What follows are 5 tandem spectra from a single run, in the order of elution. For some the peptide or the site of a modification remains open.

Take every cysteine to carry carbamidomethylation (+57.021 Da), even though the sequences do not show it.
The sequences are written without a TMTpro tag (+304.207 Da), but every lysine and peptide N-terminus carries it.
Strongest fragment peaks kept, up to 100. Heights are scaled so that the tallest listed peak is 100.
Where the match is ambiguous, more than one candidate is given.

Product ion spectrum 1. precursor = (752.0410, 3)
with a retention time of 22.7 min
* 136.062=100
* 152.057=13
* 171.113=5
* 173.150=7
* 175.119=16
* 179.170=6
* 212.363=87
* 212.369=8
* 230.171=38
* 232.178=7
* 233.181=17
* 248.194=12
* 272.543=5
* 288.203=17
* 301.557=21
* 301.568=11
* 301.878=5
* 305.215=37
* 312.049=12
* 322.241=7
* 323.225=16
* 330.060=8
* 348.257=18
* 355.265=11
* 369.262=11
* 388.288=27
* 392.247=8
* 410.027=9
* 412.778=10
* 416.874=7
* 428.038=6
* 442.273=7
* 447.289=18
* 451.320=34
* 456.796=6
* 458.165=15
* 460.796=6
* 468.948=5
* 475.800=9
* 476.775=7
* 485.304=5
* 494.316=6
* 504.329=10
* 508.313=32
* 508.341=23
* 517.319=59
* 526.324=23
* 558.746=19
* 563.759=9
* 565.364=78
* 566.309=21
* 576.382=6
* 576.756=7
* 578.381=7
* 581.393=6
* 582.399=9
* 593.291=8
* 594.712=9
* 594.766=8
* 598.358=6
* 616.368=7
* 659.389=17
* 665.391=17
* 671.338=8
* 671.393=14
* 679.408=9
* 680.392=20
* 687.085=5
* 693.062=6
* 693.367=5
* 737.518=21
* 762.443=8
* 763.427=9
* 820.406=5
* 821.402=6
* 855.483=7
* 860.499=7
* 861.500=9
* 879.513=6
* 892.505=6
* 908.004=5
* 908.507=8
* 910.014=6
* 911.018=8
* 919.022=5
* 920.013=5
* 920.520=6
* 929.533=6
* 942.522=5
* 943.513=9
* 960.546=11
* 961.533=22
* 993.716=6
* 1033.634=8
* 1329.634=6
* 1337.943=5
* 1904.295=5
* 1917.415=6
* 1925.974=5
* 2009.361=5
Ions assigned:
y1: 451.320
y2: 508.341
y3: 565.364
y4: 680.392
b1: 737.518
b1++: 369.262
b2++: 412.778
y5-CH4SO: 763.427
y8-H2O++: 594.766
b3-H3PO4++: 447.289
b4-H3PO4++: 475.800
b5-H3PO4++: 526.324
b5-H2O++: 566.309
tag ion: 305.215
Likeliest peptide: KSS(ph)GTPT(ph)M(ox)N(deam)GGK (confidence 0.85); alternatively anything else (confidence 0.15)
PTMs: phosphorylation on S3, phosphorylation on T7, oxidation on M8 and deamidation on N9; Calculated mass: 2253.0935 Da; Backbone bonds with an ion: 6 of 11; From protein: Fibroblast growth factor 12 (Fgf12, P61329); Residues the ladder does not order: S3-M8

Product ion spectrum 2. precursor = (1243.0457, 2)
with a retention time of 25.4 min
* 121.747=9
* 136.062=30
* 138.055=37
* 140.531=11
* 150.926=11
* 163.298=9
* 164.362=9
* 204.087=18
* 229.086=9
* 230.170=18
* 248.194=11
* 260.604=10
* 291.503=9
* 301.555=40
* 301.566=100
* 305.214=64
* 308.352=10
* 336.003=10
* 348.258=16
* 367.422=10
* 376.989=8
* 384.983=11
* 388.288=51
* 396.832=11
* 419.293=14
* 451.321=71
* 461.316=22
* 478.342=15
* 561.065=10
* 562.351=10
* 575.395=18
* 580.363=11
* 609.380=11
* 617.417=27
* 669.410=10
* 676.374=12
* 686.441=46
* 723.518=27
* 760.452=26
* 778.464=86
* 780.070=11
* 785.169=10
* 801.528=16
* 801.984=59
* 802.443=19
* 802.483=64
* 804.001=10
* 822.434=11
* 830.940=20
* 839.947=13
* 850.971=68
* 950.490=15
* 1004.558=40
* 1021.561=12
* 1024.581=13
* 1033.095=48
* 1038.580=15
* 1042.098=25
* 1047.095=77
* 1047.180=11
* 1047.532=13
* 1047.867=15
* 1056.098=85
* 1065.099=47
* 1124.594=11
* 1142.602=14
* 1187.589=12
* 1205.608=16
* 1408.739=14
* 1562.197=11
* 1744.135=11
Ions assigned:
y1: 451.321
y2: 580.363
y4: 778.464
y6: 1004.558
b1: 461.316
b2: 617.417
y2-H2O: 562.351
y4-H2O: 760.452
b3-H3PO4: 686.441
b5-H3PO4: 950.490
tag ion: 305.214
Likeliest peptide: RRS(ph)PS(ph)VS(ph)S(ph)PEPTEK (confidence 0.90)
PTMs: phosphorylation on S3, phosphorylation on S5, phosphorylation on S7 and phosphorylation on S8; Calculated mass: 2484.0750 Da; Backbone bonds with an ion: 6 of 13; From protein: Serine/arginine repetitive matrix protein 2 (Srrm2, Q8BTI8); Residues the ladder does not order: S3-S8, P9-E10, P11-T12

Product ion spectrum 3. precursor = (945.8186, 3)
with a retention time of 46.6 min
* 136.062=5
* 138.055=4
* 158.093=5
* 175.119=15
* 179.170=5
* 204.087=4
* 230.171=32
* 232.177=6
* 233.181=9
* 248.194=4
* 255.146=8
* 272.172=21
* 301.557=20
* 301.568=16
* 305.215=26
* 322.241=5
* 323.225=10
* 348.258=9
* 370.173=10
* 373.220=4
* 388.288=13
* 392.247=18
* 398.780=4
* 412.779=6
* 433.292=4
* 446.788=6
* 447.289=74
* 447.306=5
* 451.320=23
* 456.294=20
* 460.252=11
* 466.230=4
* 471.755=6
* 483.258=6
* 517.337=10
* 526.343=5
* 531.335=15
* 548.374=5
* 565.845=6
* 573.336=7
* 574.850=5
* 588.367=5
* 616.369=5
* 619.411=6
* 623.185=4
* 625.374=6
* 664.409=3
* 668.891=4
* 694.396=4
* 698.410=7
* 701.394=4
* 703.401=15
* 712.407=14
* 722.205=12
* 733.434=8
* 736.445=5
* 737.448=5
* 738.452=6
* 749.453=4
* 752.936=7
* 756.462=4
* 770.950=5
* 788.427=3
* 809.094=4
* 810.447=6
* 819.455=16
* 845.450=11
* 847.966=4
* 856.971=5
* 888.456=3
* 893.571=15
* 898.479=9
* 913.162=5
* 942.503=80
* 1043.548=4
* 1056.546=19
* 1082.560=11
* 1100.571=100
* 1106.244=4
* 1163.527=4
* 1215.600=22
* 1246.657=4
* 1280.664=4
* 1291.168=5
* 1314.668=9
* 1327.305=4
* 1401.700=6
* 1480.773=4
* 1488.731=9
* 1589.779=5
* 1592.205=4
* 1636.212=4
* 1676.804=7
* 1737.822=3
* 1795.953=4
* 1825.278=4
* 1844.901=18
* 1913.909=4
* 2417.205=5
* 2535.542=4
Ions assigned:
y1: 175.119
y2: 272.172
y3: 373.220
y4: 460.252
y5: 573.336
y6: 701.394
y7: 788.427
y8: 845.450
y9: 942.503
y9++: 471.755
y10: 1043.548
y11: 1100.571
y12: 1215.600
y13: 1314.668
y14: 1401.700
y15: 1488.731
y16: 1589.779
b1: 392.247
b2++: 412.779
b3++: 456.294
y1-NH3: 158.093
y2-NH3: 255.146
y11-H2O: 1082.560
y20-H3PO4: 1913.909
b3-H2O: 893.571
b3-H2O++: 447.289
b5-H2O++: 531.335
b6-H3PO4++: 574.850
b7-H3PO4++: 625.374
b8-H3PO4++: 668.891
b9-H3PO4++: 712.407
b11-H3PO4++: 819.455
b12-H3PO4++: 847.966
parent-H3PO4+++: 913.162
PGSQ internal: 370.173
PGSQL internal: 483.258
tag ion: 305.215
Likeliest peptide: SKSPAS(ph)TSSVN(deam)GTPGSQLSTPR (confidence 0.90)
PTMs: phosphorylation on S6 and deamidation on N11; Calculated mass: 2834.4308 Da; Backbone bonds with an ion: 19 of 21; From protein: Serine/threonine-protein kinase DCLK1 (Dclk1, Q9JLM8); Residues the ladder does not order: P4-S6

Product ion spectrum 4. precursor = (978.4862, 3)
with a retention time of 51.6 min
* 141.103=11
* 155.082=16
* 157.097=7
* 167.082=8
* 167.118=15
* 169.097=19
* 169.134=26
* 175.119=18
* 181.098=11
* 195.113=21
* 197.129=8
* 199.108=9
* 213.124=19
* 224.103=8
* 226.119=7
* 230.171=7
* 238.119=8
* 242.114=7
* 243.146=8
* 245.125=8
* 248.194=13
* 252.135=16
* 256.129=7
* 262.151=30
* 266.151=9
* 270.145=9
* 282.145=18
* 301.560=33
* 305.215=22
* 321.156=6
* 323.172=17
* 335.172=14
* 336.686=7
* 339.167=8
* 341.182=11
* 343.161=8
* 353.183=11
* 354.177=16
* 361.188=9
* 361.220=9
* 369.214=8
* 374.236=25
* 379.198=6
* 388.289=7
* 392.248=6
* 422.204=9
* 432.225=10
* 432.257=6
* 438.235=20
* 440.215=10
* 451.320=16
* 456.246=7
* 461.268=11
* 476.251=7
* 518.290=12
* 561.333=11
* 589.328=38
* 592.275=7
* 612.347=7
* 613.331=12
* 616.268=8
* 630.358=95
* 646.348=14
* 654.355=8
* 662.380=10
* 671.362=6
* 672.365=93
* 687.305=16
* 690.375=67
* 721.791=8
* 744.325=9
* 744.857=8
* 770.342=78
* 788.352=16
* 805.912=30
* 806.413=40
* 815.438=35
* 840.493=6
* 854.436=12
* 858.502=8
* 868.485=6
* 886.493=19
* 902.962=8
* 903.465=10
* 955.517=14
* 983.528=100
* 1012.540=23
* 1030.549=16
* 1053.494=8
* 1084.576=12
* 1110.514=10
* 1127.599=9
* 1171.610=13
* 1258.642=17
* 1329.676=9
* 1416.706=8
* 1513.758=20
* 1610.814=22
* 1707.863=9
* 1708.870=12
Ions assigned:
y1: 175.119
y2: 262.151
y3: 361.220
y4: 432.257
y6: 630.358
y8: 815.438
y10: 983.528
y11: 1084.576
y12: 1171.610
y13: 1258.642
y14: 1329.676
y15: 1416.706
y16: 1513.758
y17: 1610.814
y17++: 805.912
y18: 1707.863
y18++: 854.436
y19++: 902.962
b1: 392.248
b3: 616.268
b4: 687.305
b5: 788.352
y2-NH3: 245.125
y6-H2O: 612.347
y6-NH3: 613.331
b2-H3PO4: 461.268
b3-H3PO4: 518.290
b4-H3PO4: 589.328
b5-H3PO4: 690.375
b5-H2O: 770.342
b7-H3PO4: 886.493
b8-H2O: 1053.494
b9-H3PO4: 1030.549
b9-H2O: 1110.514
b10-H3PO4: 1127.599
PA-CO internal: 141.103
GP internal: 155.082
PP-CO internal: 167.118
PA internal: 169.097
PV-CO internal: 169.134
TP-H2O internal: 181.098
PP internal: 195.113
PV internal: 197.129
TP internal: 199.108
SGP-H2O internal: 224.103
QP internal: 226.119
PSA-H2O internal: 238.119
SGP internal: 242.114
GPP internal: 252.135
PSA internal: 256.129
ATP internal: 270.145
PPS internal: 282.145
SGPP internal: 339.167
PVSG internal: 341.182
PSAS internal: 343.161
PPSA internal: 353.183
PAGQ internal: 354.177
ATPV internal: 369.214
PPPS internal: 379.198
PVSGP internal: 438.235
PPSAS internal: 440.215
PTAVS internal: 456.246
PPPPS internal: 476.251
tag ion: 305.215
y17++ 13C: 806.413
y19++ 13C: 903.465
y18 13C: 1708.870
Likeliest peptide: SS(ph)GATPVSGPPPPSASSTPAGQPTAVSR picked at isotope +1 (confidence 0.80); alternatively S(ph)SGATPVSGPPPPSASSTPAGQPTAVSR picked at isotope +1 (confidence 0.15)
Too few site-determining ions to place the modification firmly.
From protein: SRC kinase signaling inhibitor 1 (Srcin1, Q9QWI6)

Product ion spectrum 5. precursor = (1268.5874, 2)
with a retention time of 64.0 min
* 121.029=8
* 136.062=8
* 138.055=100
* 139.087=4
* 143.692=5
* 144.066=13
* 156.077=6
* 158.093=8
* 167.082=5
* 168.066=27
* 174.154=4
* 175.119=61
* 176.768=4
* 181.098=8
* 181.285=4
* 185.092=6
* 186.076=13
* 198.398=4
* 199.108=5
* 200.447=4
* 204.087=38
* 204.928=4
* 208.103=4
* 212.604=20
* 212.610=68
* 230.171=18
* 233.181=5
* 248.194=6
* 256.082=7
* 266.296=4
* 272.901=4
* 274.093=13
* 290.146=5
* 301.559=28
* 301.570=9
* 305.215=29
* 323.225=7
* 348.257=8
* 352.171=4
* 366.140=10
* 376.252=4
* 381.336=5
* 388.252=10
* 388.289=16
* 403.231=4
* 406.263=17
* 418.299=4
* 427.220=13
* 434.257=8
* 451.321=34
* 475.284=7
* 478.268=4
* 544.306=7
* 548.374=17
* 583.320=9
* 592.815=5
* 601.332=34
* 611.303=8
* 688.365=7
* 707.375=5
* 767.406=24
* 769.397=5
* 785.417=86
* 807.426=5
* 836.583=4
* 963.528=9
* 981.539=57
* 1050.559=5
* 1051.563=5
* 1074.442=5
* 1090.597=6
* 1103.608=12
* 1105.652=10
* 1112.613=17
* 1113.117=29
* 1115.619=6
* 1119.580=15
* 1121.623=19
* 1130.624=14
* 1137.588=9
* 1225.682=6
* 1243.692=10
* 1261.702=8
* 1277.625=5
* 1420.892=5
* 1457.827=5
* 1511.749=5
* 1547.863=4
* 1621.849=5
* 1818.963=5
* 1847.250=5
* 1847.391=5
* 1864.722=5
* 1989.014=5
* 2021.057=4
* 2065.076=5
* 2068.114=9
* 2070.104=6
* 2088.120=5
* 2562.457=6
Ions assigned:
y1: 175.119
y2: 290.146
y3: 403.231
y5: 601.332
y6: 688.365
y7: 785.417
y9: 981.539
b1: 406.263
y1-NH3: 158.093
y5-H2O: 583.320
y7-H2O: 767.406
y9-H2O: 963.528
y10-H3PO4: 1050.559
y11-H3PO4: 1137.588
b2-H3PO4: 475.284
PTLD internal: 427.220
PVPSP internal: 478.268
PSPTLD internal: 611.303
tag ion: 305.215
y10-H3PO4 13C: 1051.563
Likeliest peptide: TS(ph)S(ph)KESS(ph)PVPSPTLDR (confidence 0.75); alternatively TS(ph)SKES(ph)S(ph)PVPSPTLDR (confidence 0.10); alternatively TSS(ph)KES(ph)S(ph)PVPSPTLDR (confidence 0.05)
Too few site-determining ions to place the modification firmly.
From protein: Spectrin beta chain, non-erythrocytic 1 (Sptbn1, Q62261)

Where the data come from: Sample species: Mus musculus. The sample: material: brain. The peptides result from digestion with trypsin. MS/MS on Q Exactive HF, fragmentation by HCD.